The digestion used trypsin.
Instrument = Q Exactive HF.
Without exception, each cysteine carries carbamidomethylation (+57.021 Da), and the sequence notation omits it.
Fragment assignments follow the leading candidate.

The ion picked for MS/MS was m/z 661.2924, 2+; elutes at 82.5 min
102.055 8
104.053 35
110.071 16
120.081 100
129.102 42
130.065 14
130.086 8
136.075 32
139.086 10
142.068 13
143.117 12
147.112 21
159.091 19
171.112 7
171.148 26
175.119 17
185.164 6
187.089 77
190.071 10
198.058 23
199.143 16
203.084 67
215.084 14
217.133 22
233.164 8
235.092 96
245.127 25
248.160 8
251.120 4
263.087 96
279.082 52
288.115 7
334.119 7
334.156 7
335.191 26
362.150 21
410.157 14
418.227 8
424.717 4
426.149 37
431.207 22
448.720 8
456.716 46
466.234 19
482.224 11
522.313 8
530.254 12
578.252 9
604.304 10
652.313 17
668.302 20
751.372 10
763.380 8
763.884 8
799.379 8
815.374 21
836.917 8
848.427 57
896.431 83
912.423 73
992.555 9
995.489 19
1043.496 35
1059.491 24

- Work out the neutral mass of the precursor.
  1320.570 Da; that is (m/z − 1.00728) times 2.

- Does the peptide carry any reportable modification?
  Modified: yes (oxidation on M7).

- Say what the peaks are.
  147.112: y1 +K
248.160: y2 +T
335.191: y3 +S
482.224: y4 +M(+15.99)
668.302: y5 +W
815.374: y6 +F
912.423: y7 +P
456.716: y7++
1059.491: y8 +F
530.254: y8++
263.087: b2 +MM
410.157: b3 +F
129.102: y1-H2O
130.086: y1-NH3
418.227: y4-CH4SO
604.304: y5-CH4SO
751.372: y6-CH4SO
848.427: y7-CH4SO
424.717: y7-CH4SO++
995.489: y8-CH4SO
235.092: a2
431.207: int(PFW)
104.053: immonium M
120.081: immonium F
159.091: immonium W

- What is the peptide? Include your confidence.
  MMFPFWM(+15.99)STK (fairly confident); or M(+15.99)MFPFWMSTK (doubtful)

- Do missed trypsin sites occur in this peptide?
  Zero.

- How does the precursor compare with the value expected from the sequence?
  The expected m/z is 661.2925, making the error -0.2 ppm.

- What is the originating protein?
  Uncharacterized protein (A0A7M7TCF4), residues 257 to 266.

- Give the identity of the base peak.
  The signal at m/z 120.081 corresponds to immonium F, namely the immonium ion of phenylalanine.